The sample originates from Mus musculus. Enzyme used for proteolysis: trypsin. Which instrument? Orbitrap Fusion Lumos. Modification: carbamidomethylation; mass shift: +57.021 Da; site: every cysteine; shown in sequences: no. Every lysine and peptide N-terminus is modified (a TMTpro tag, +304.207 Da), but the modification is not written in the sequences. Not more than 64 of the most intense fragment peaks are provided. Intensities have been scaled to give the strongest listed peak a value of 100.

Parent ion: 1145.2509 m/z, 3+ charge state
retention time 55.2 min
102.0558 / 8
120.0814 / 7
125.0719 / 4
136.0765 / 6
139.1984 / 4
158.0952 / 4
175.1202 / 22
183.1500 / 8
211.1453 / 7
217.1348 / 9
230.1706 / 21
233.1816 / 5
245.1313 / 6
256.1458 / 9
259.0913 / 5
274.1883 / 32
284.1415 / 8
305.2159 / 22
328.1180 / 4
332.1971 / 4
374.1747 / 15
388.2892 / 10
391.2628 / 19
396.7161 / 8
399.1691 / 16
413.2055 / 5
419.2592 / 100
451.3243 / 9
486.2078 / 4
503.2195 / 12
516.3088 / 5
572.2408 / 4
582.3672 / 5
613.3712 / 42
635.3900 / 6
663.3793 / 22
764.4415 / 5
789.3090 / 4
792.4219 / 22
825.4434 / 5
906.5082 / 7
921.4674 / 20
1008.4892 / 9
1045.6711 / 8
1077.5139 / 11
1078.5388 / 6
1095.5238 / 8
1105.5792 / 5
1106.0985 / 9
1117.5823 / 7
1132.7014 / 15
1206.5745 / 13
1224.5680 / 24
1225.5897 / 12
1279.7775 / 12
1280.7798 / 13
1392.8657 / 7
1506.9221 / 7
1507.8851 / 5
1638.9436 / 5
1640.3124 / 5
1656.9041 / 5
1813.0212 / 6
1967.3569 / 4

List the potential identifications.
NPFEESSEPWDSSMNLFSKPIEVR, 99%

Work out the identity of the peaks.
419.2592 = b1; 613.3712 = y5; 274.1883 = y2; 1224.5680 = b8; 305.2159 = intact tag; 175.1202 = y1; 663.3793 = b3; 792.4219 = b4; 921.4674 = b5; 391.2628 = a1; 399.1691 = internal-PWD; 374.1747 = internal-PFE; 1132.7014 = y7; 1280.7798 = y8+i; 1206.5745 = b8-H2O; 1279.7775 = y8; 1077.5139 = b7-H2O; 217.1348 = internal-PF-CO; 1008.4892 = b6; 256.1458 = internal-PW-CO; 183.1500 = internal-PI-CO; 1095.5238 = b7; 1045.6711 = y6; 102.0558 = Imm-E; 284.1415 = internal-PW; 906.5082 = y13^2; 211.1453 = internal-PI; 1392.8657 = y9; 120.0814 = Imm-F; 1506.9221 = y10; 245.1313 = internal-PF; 635.3900 = a3; 516.3088 = b2; 1105.5792 = y16^2; 259.0913 = internal-EE; 158.0952 = y1-NH3

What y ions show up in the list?
y1, y2, y5, y6, y7, y8, y9, y10, y13 and y16.

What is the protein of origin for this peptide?
Rab11 family-interacting protein 2 (Rab11fip2, G3XA57), residues 323 to 346.